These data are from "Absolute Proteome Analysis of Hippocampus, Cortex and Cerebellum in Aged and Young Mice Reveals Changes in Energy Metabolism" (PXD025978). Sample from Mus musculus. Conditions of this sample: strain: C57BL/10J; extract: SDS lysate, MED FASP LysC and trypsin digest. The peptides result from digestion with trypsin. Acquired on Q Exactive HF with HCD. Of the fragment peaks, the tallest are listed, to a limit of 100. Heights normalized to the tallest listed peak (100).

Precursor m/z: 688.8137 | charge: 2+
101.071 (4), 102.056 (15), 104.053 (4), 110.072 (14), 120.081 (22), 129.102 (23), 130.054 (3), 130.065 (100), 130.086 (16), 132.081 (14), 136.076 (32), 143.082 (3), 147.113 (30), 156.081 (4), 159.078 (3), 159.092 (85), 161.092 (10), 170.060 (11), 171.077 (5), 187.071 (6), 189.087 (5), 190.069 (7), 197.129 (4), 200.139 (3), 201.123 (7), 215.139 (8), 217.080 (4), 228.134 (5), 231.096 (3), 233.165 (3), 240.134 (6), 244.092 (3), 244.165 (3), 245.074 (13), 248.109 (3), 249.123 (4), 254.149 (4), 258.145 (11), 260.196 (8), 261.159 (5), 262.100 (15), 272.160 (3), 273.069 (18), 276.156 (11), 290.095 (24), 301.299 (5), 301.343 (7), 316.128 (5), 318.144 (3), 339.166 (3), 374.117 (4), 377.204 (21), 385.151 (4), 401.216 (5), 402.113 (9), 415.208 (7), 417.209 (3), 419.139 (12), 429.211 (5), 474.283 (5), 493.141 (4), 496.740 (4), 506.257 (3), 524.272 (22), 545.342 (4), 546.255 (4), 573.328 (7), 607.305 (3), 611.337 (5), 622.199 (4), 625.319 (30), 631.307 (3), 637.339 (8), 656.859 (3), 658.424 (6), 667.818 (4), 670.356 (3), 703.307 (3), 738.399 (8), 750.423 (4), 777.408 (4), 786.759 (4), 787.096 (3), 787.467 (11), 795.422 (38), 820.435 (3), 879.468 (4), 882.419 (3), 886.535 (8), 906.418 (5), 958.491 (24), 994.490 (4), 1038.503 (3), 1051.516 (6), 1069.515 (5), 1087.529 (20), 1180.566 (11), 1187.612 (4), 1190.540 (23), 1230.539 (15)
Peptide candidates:
- WCEYGLTFTEK [99%]
Formula: C64H89N13O19S
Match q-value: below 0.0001
From protein: Non-selective voltage-gated ion channel VDAC2 (Vdac2, Q60930)
Residues: 76-86
Protein's organism: Mus musculus
Precursor neutral mass: 1375.613 Da
Stretches of unproven order: none
Fragment matches:
147.11: y1 +K
276.16: y2 +E
377.20: y3 +T
524.27: y4 +F
625.32: y5 +T
738.40: y6 +L
795.42: y7 +G
958.49: y8 +Y
1087.53: y9 +E
1190.54: y10 +C
290.10: b2 +WC
419.14: b3 +E
129.10: y1-H2O
130.09: y1-NH3
258.15: y2-H2O
506.26: y4-H2O
607.31: y5-H2O
777.41: y7-H2O
1069.52: y9-H2O
262.10: a2
197.13: int LT-H2O
215.14: int LT
231.10: int TE
249.12: int TF
254.15: int GLT-H2O
272.16: int GLT
102.06: imm(E)
120.08: imm(F)
136.08: imm(Y)
159.09: imm(W)